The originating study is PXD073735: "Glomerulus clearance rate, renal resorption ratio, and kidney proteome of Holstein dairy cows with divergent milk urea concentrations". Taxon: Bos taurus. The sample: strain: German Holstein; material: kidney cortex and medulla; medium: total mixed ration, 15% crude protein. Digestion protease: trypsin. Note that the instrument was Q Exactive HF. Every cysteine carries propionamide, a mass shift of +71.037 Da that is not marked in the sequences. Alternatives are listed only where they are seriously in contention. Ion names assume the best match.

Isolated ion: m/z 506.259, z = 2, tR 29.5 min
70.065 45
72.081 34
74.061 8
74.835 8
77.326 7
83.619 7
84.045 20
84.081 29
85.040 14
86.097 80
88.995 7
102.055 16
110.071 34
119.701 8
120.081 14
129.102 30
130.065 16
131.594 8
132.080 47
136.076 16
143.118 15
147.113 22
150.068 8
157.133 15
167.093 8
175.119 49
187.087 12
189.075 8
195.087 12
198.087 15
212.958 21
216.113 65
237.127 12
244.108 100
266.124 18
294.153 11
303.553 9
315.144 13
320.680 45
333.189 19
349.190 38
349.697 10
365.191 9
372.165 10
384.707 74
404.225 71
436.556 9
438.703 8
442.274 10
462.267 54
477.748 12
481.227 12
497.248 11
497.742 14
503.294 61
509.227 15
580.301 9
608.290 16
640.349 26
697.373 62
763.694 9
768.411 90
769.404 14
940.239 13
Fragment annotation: y1 +R 175.119, y3 +GT 333.189, y4 +A 404.225, y5 +V 503.294, y6 +H 640.349, y6(2+) 320.680, y7 +G 697.373, y7(2+) 349.190, y8 +A 768.411, y8(2+) 384.707, y9(2+) +W 477.748, b2 +GW 244.108, b3 +A 315.144, b4 +G 372.165, b5 +H 509.227, b6 +V 608.290, a2 216.113, a5 481.227, a6 580.301, parent-H2O(2+) 497.248, parent-NH3(2+) 497.742, internal GH-CO 167.093, internal GH 195.087, internal AGH 266.124, internal AGHV 365.191, immonium V 72.081, immonium T 74.061, immonium H 110.071
Suggested sequence: GWAGHVAGTR
Confidence: 99%
Elemental formula: C44H66N16O12
Calculated mass: 1010.5046 Da
Matched intensity: 59%
Bond coverage: 8 of 9
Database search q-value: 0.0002
From protein: Nicotinate-nucleotide pyrophosphorylase [carboxylating] (QPRT, Q3T063)
Peptide ends: one end was not made by the enzyme